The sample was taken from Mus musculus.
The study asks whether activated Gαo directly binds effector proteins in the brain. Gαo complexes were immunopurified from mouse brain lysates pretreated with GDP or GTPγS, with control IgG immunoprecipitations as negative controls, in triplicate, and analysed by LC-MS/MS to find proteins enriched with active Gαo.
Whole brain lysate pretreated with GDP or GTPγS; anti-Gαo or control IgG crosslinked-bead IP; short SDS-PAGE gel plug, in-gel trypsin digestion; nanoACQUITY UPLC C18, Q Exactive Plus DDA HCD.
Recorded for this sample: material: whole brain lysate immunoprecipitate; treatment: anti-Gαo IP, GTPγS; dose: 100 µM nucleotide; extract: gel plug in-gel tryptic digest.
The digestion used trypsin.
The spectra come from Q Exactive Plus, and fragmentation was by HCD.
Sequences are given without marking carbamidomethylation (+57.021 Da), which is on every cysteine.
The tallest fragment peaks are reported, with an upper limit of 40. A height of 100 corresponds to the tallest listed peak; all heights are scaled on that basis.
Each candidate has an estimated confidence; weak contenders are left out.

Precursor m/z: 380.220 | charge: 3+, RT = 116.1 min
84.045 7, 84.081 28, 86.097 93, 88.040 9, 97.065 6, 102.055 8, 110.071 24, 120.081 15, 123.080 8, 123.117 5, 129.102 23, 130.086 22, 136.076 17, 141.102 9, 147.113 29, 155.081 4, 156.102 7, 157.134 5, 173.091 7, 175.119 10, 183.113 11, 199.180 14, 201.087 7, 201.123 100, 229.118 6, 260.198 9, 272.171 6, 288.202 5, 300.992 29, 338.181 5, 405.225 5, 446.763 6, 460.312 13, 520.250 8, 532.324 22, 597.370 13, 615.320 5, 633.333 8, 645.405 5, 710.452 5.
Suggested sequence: DLEALHSLLK (confidence 99%)
Modifications: none | Calculated mass: 1137.6394 Da | Matched intensity: 67% | Bonds covered: 6 of 9 | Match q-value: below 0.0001 | From protein: Dystonin (Dst, Q91ZU6) | Observed mass: 1137.638 Da | Stretches of unproven order: D1-L2, E3-A4, S7-L8
Fragment matches: 201.123 -> a2, 86.097 -> imm L/I, 147.113 -> y1, 84.081 -> imm K-NH3, 110.071 -> imm H, 129.102 -> y1-H2O, 130.086 -> y1-NH3, 597.370 -> y5, 460.312 -> y4, 88.040 -> a1, 260.198 -> y2, 102.055 -> imm E, 173.091 -> int. EA-CO, 84.045 -> imm E-H2O, 201.087 -> int. EA, 446.763 -> y8-H2O 2+, 229.118 -> b2, 338.181 -> int. LHS, 710.452 -> y6